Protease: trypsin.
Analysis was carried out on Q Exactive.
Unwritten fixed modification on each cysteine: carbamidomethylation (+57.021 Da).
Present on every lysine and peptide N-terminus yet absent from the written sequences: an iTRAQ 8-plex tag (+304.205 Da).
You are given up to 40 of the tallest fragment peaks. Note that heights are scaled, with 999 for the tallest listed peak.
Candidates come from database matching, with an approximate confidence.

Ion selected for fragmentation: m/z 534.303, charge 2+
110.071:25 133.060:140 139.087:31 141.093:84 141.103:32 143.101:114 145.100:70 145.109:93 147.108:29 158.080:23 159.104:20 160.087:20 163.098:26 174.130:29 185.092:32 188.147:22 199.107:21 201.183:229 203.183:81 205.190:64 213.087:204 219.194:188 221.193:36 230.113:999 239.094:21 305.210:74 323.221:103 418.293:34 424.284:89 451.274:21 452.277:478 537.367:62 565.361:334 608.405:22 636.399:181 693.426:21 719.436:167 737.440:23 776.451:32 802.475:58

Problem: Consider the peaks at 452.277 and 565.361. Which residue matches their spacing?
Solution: The interval measures 113.084 and matches leucine or isoleucine (L/I), residue mass 113.084.

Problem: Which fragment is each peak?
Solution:
133.060 y1
199.107 int TP
213.087 y2-NH3
230.113 y2
305.210 tag ion
424.284 a1
452.277 b1
537.367 a2
565.361 b2
608.405 a3
636.399 b3
719.436 b4-H2O
737.440 b4

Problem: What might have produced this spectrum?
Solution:
1) FLATTPN (prob. 98%)

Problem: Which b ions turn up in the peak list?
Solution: b1, b2, b3 and b4.

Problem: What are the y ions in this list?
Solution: y1 and y2.